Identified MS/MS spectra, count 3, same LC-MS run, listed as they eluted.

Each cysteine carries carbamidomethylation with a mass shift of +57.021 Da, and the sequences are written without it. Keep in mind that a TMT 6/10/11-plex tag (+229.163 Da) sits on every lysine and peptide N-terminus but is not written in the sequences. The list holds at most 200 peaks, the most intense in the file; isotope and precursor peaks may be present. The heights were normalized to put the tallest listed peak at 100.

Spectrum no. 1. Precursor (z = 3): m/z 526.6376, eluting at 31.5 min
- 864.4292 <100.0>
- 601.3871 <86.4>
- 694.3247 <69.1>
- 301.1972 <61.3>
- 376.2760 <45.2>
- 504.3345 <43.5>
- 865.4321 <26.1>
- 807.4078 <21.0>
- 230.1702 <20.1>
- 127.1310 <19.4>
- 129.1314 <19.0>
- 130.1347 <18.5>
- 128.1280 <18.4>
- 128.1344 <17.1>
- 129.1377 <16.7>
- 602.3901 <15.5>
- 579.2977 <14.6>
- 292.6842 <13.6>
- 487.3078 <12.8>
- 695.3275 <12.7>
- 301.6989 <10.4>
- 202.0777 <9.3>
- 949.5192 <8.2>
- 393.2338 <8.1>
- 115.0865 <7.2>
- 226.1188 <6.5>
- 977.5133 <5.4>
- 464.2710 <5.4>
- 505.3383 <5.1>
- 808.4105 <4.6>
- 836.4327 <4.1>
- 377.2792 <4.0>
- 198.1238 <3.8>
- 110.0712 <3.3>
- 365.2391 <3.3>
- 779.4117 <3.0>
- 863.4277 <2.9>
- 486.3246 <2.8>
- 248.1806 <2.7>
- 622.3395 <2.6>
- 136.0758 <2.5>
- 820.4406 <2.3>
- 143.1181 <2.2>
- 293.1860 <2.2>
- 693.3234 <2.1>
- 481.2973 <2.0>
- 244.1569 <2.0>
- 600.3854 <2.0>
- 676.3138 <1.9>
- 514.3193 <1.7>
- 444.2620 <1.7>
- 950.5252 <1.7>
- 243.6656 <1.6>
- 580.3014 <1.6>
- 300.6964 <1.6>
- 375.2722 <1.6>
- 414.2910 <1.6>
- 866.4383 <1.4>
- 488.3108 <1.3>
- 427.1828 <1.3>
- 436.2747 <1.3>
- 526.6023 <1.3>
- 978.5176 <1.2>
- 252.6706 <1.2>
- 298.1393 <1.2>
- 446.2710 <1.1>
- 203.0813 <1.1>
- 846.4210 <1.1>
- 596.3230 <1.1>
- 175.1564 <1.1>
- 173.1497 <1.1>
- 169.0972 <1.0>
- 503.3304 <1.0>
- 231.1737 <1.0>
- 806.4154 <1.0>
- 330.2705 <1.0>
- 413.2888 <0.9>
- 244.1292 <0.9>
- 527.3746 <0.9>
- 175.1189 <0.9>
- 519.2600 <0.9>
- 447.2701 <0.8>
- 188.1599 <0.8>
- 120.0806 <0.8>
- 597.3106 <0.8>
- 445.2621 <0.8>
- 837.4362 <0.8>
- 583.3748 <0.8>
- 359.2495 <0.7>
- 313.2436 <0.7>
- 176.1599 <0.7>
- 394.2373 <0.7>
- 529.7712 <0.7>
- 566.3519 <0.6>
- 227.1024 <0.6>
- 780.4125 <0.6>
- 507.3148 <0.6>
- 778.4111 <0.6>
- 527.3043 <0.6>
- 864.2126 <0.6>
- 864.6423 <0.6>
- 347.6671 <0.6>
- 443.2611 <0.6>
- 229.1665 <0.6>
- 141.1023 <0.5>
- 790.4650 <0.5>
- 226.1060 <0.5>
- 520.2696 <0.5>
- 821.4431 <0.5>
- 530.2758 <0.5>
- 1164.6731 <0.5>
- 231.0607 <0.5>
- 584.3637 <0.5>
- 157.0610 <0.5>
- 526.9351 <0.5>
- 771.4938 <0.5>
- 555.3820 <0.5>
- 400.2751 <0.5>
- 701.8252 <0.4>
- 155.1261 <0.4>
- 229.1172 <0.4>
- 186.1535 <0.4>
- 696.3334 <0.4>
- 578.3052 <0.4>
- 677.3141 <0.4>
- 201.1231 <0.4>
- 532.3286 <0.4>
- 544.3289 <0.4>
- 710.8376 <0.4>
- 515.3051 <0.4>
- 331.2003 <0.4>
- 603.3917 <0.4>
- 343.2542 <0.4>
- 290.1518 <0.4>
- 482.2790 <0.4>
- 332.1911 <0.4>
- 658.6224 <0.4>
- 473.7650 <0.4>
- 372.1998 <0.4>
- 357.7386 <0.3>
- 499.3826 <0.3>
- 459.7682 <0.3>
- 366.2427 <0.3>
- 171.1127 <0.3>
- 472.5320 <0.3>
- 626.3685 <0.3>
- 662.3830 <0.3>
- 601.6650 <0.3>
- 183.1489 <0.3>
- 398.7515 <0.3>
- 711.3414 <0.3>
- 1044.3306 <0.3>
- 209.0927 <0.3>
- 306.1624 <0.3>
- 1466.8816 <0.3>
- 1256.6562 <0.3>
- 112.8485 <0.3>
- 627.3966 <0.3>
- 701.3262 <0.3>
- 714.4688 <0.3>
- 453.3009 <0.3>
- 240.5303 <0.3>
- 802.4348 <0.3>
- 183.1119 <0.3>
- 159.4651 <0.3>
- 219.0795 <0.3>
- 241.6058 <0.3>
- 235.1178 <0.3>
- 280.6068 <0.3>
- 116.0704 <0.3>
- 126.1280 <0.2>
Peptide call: YADDLGIPQK - 99%
Identified fragments: reporter ion = 126.1280; reporter ion = 127.1310; reporter ion = 128.1280; reporter ion = 128.1344; reporter ion = 129.1314; reporter ion = 129.1377; reporter ion = 130.1347; immonium Y = 136.0758; internal LG-CO = 143.1181; internal LG = 171.1127; internal PQ-CO = 198.1238; internal DL-CO = 201.1231; internal PQ = 226.1188; internal DL = 229.1172; intact tag = 230.1702; internal DD = 231.0607; intact tag 13C = 231.1737; y2-NH3(2+) = 244.1569; y2(2+) = 252.6706; y3-NH3(2+) = 292.6842; y3-NH3(2+) 13C = 293.1860; y3(2+) = 301.1972; y3(2+) 13C = 301.6989; y4(2+) = 357.7386; y1-NH3 = 359.2495; a1 = 365.2391; a1 13C = 366.2427; y1 = 376.2760; y1 13C = 377.2792; b1 = 393.2338; b1 13C = 394.2373; a2 = 436.2747; b2 = 464.2710; y2-H2O = 486.3246; y2-NH3 = 487.3078; y2-NH3 13C = 488.3108; y2 = 504.3345; y2 13C = 505.3383; b3 = 579.2977; b3 13C = 580.3014; y3-H2O = 583.3748; y3-NH3 = 584.3637; y3 = 601.3871; y3 13C = 602.3901; y3 13C2 = 603.3917; b4-H2O = 676.3138; b4-H2O 13C = 677.3141; b4 = 694.3247; b4 13C = 695.3275; b4 13C2 = 696.3334; y4 = 714.4688; y5 = 771.4938; a5 = 779.4117; a5 13C = 780.4125; b5 = 807.4078; b5 13C = 808.4105; a6 = 836.4327; a6 13C = 837.4362; b6-H2O = 846.4210; b6 = 864.4292; b6 13C = 865.4321; b6 13C2 = 866.4383; a7 = 949.5192; a7 13C = 950.5252; b7 = 977.5133; b7 13C = 978.5176

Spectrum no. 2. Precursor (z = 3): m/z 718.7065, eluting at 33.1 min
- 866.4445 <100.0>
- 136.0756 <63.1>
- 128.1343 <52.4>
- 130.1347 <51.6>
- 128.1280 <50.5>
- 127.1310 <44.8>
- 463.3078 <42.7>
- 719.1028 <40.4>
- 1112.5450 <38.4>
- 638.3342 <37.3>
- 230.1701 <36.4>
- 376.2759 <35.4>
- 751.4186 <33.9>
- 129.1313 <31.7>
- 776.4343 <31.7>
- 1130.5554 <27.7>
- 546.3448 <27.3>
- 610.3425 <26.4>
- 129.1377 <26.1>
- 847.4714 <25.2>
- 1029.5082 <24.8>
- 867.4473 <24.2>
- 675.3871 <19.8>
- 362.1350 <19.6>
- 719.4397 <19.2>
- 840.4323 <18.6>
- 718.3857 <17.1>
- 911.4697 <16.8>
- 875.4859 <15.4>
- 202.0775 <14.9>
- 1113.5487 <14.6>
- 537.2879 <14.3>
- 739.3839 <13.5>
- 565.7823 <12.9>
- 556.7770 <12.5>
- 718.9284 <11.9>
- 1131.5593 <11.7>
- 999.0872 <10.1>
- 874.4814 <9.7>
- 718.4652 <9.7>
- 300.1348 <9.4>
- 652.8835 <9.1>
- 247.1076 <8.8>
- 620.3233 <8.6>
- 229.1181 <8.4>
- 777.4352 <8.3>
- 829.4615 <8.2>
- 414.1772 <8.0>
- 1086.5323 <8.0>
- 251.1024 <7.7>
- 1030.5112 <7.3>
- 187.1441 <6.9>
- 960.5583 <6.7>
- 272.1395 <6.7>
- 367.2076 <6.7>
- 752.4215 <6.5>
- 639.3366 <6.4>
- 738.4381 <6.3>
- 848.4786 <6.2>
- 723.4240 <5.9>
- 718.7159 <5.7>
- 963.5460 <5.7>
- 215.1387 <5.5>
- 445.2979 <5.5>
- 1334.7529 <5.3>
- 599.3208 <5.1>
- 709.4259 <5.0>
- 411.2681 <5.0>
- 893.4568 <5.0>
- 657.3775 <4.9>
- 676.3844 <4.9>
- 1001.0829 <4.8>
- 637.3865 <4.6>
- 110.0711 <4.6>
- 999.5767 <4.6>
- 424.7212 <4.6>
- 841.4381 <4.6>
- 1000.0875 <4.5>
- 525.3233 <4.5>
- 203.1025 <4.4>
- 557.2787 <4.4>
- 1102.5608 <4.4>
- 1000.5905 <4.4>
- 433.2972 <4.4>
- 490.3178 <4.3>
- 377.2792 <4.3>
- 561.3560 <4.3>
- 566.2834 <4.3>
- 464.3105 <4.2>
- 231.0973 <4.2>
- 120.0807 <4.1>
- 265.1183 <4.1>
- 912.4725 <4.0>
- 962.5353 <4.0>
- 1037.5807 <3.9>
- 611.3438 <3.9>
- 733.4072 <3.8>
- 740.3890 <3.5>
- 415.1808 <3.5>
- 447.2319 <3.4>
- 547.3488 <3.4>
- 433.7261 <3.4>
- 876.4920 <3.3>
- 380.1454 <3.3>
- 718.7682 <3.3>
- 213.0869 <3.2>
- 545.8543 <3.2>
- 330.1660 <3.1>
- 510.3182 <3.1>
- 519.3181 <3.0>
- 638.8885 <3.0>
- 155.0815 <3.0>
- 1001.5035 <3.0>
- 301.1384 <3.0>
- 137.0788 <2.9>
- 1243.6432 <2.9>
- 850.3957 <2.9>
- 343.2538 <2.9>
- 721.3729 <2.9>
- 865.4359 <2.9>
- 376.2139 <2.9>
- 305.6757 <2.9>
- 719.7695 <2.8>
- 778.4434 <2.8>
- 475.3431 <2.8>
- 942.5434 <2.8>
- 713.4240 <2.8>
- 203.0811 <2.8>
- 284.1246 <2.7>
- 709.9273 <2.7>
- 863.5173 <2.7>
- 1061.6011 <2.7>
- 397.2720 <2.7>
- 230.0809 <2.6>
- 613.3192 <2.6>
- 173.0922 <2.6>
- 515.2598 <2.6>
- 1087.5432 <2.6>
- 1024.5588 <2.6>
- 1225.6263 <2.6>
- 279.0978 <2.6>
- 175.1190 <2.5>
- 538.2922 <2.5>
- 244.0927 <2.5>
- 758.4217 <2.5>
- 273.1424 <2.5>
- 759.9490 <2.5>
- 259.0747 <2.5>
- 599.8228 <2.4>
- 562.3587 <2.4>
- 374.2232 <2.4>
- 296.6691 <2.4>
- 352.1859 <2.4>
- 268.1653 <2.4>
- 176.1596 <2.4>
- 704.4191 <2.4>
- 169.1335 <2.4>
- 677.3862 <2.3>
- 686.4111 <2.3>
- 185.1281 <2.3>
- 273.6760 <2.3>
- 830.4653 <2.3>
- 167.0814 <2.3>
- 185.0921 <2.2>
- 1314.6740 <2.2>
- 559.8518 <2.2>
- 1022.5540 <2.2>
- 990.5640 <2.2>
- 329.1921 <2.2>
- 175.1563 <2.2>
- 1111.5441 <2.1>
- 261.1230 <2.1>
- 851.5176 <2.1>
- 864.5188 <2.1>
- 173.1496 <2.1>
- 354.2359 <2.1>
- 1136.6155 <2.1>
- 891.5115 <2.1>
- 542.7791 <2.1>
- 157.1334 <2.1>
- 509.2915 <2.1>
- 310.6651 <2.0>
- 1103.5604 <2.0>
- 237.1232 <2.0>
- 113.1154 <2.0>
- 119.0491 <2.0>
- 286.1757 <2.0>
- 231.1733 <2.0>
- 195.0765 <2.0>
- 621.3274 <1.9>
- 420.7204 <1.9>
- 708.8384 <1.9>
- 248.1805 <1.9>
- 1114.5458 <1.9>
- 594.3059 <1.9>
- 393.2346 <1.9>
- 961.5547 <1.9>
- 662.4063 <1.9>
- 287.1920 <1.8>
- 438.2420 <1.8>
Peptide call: GSYTIDYTIATEM[Oxidation]SK - 99%
Identified fragments: reporter ion = 127.1310; reporter ion = 128.1280; reporter ion = 128.1343; reporter ion = 129.1313; reporter ion = 129.1377; reporter ion = 130.1347; immonium Y = 136.0756; immonium Y 13C = 137.0788; internal AT-H2O = 155.0815; internal IA-CO = 157.1334; internal AT = 173.0922; internal IA = 185.1281; internal TI-CO = 187.1441; internal TE-CO = 203.1025; internal TE-H2O = 213.0869; internal TI = 215.1387; internal ID = 229.1181; intact tag = 230.1701; internal TE = 231.0973; intact tag 13C = 231.1733; internal YT-CO = 237.1232; internal YT-H2O = 247.1076; internal SY = 251.1024; internal YT = 265.1183; internal TIA-H2O = 268.1653; y3-CH4SO(2+) = 273.6760; internal DY = 279.0978; internal TIA = 286.1757; b1 = 287.1920; y3-H2O(2+) = 296.6691; y3(2+) = 305.6757; internal TID = 330.1660; internal DYT-H2O = 362.1350; b2 = 374.2232; y1 = 376.2759; y1 13C = 377.2792; internal DYT = 380.1454; y5(2+) = 420.7204; y2-H2O = 445.2979; y6-H2O(2+) = 447.2319; y2 = 463.3078; y2 13C = 464.3105; a3 = 509.2915; b3 = 537.2879; b3 13C = 538.2922; y3-CH4SO = 546.3448; y3-CH4SO 13C = 547.3488; y3 = 610.3425; y3 13C = 611.3438; b4-H2O = 620.3233; b4-H2O 13C = 621.3274; b4 = 638.3342; b4 13C = 639.3366; y4-CH4SO = 675.3871; y4-CH4SO 13C = 676.3844; y4-CH4SO 13C2 = 677.3862; y4-H2O = 721.3729; a5 = 723.4240; b5-H2O = 733.4072; y4 = 739.3839; y4 13C = 740.3890; b5 = 751.4186; b5 13C = 752.4215; y5-CH4SO = 776.4343; y5-CH4SO 13C = 777.4352; y5-CH4SO 13C2 = 778.4434; y5 = 840.4323; y5 13C = 841.4381; y6-CH4SO = 847.4714; y6-CH4SO 13C = 848.4786; b6 = 866.4445; b6 13C = 867.4473; y6-H2O = 893.4568; y6 = 911.4697; y6 13C = 912.4725; y7-CH4SO = 960.5583; y7-CH4SO 13C = 961.5547; y7 = 1024.5588; b7 = 1029.5082; b7 13C = 1030.5112; y8-CH4SO = 1061.6011; a8 = 1102.5608; a8 13C = 1103.5604; b8-H2O = 1112.5450; b8-H2O 13C = 1113.5487; b8-H2O 13C2 = 1114.5458; b8 = 1130.5554; b8 13C = 1131.5593; b9-H2O = 1225.6263; b9 = 1243.6432; b10 = 1314.6740

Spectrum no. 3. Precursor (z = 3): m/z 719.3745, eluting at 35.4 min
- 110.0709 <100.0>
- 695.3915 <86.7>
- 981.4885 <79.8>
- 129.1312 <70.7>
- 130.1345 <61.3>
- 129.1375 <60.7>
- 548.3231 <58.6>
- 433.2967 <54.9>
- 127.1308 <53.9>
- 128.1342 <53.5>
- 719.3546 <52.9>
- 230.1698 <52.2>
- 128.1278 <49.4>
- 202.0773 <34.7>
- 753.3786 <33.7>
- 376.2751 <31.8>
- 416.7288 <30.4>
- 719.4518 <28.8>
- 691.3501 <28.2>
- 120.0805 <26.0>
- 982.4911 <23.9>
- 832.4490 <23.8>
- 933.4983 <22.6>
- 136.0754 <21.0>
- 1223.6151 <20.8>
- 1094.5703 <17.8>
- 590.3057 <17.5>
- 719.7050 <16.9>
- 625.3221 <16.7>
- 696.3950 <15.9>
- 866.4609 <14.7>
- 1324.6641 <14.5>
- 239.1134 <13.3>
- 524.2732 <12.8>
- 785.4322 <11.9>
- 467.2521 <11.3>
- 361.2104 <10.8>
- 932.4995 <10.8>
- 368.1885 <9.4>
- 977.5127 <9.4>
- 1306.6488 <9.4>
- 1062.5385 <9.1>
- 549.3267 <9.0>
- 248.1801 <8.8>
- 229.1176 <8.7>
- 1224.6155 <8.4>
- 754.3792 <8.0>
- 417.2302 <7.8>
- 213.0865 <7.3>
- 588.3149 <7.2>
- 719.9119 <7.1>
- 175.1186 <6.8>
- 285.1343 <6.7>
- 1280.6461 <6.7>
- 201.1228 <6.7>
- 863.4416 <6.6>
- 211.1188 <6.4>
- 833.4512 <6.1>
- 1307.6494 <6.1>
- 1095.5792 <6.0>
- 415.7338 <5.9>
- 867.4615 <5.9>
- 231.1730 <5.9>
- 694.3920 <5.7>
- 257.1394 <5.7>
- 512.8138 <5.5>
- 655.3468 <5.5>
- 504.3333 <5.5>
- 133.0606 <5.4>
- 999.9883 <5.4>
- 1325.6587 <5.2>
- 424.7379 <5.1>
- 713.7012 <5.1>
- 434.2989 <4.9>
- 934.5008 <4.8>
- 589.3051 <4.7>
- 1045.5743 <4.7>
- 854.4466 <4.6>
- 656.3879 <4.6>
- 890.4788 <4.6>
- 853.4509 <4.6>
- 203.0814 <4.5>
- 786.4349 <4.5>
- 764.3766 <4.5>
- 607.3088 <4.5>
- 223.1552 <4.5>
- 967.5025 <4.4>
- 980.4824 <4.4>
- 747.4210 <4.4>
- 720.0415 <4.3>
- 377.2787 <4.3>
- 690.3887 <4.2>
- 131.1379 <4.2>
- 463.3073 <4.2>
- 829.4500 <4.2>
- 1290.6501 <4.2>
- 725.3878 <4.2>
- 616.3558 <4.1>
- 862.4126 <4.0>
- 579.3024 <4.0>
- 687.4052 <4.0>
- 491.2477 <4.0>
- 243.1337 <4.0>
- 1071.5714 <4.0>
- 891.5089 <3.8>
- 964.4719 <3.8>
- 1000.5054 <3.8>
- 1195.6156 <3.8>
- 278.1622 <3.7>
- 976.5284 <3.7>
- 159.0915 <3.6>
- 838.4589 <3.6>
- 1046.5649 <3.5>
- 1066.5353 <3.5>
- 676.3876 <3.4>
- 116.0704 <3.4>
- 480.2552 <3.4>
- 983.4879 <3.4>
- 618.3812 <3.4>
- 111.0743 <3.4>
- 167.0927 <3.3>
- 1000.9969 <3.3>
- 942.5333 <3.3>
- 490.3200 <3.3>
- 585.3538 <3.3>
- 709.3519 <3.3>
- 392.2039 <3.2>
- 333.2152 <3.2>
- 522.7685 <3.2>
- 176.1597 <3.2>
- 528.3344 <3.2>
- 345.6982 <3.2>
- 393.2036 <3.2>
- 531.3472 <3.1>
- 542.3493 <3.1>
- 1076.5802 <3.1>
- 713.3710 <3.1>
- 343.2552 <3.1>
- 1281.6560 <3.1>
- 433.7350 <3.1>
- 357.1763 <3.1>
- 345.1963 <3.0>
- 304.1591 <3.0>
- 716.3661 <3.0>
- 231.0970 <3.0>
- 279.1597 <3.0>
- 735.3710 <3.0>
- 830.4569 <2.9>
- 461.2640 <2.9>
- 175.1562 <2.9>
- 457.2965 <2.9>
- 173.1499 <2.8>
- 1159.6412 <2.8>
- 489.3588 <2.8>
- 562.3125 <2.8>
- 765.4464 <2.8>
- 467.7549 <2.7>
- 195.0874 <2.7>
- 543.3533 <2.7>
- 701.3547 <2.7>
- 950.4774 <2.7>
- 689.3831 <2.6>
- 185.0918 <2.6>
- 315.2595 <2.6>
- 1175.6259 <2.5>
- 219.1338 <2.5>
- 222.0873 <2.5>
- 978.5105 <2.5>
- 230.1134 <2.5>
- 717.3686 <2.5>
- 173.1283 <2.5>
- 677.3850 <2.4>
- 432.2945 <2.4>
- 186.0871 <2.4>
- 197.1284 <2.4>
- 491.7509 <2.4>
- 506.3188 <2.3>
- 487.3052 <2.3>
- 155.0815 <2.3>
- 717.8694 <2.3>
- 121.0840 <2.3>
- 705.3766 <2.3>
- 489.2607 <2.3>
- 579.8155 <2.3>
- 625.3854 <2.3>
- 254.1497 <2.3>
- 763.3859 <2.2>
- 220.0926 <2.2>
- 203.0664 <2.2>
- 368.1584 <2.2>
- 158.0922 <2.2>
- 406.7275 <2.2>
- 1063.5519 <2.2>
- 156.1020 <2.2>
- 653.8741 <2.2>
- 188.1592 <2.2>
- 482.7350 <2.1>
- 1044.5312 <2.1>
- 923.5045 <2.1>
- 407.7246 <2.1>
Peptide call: MYTQLDIETHFDGK - 99%
Identified fragments: immonium H = 110.0709; immonium H 13C = 111.0743; immonium F = 120.0805; immonium F 13C = 121.0840; reporter ion = 127.1308; reporter ion = 128.1278; reporter ion = 128.1342; reporter ion = 129.1312; reporter ion = 129.1375; reporter ion = 130.1345; reporter ion = 131.1379; immonium Y = 136.0754; internal LD-CO = 201.1228; internal TH-CO = 211.1188; internal ET-H2O = 213.0865; internal LD = 229.1176; internal TQ = 230.1134; intact tag = 230.1698; internal ET = 231.0970; intact tag 13C = 231.1730; internal TH = 239.1134; internal IE = 243.1337; internal HF-CO = 257.1394; internal HF = 285.1343; a1 = 333.2152; internal QLD = 357.1763; b1 = 361.2104; internal ETH = 368.1584; y1 = 376.2751; y1 13C = 377.2787; y5-H2O(2+) = 407.7246; y5(2+) = 416.7288; y5(2+) 13C = 417.2302; y2 = 433.2967; y2 13C = 434.2989; y6(2+) = 467.2521; y6(2+) 13C = 467.7549; y7-H2O(2+) = 522.7685; b2 = 524.2732; y3 = 548.3231; y3 13C = 549.3267; y8(2+) = 588.3149; b3-H2O = 607.3088; b3 = 625.3221; y4-H2O = 677.3850; y4 = 695.3915; y4 13C = 696.3950; prec-H2O(3+) = 713.3710; prec-NH3(3+) = 713.7012; a4 = 725.3878; b4-H2O = 735.3710; b4 = 753.3786; b4 13C = 754.3792; y5 = 832.4490; y5 13C = 833.4512; b12(2+) = 862.4126; b5 = 866.4609; b5 13C = 867.4615; y6 = 933.4983; y6 13C = 934.5008; b6-NH3 = 964.4719; b6 = 981.4885; b6 13C = 982.4911; b6 13C2 = 983.4879; y7-H2O = 1044.5312; y7 = 1062.5385; b7 = 1094.5703; b7 13C = 1095.5792; y8 = 1175.6259; a8 = 1195.6156; b8 = 1223.6151; b8 13C = 1224.6155; y9 = 1290.6501; b9-H2O = 1306.6488; b9-H2O 13C = 1307.6494; b9 = 1324.6641; b9 13C = 1325.6587

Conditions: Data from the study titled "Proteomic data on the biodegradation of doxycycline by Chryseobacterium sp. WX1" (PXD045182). Material from Chryseobacterium sp. P567 was analysed. The sample: strain: WX1; material: cells; time: 24 h; medium: doxycycline degradation medium. For digestion, trypsin was used. Instrument: Orbitrap Exploris 480, HCD.